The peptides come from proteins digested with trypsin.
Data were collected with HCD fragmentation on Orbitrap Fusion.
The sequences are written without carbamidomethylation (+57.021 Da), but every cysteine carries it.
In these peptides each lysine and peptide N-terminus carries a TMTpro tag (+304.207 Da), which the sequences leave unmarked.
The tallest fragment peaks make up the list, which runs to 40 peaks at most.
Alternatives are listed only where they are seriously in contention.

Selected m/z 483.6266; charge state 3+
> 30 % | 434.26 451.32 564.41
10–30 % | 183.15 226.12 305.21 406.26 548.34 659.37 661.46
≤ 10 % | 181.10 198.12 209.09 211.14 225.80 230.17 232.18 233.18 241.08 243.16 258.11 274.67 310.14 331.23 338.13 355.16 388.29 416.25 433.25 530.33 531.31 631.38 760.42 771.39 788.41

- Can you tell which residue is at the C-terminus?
  K, lysine.

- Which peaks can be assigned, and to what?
  451.32 y1 +K
564.41 y2 +L
661.46 y3 +P
331.23 y3^2
434.26 b1 +E
531.31 b2 +P
659.37 b3 +Q
788.41 b4 +E
771.39 b4-NH3
406.26 a1
631.38 a3
760.42 a4
183.15 int(PL-CO)
198.12 int(PQ-CO)
211.14 int(PL)
226.12 int(PQ)
258.11 int(QE)
355.16 int(PQE)
305.21 whole tag

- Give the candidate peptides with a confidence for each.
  {"EPQEPLK": "near certain, 98%"}

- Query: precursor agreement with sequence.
  Computed m/z 483.6250, giving +3.3 ppm error.

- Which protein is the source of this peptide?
  Protein bassoon (Bsn, O88778), residues 1345 to 1351.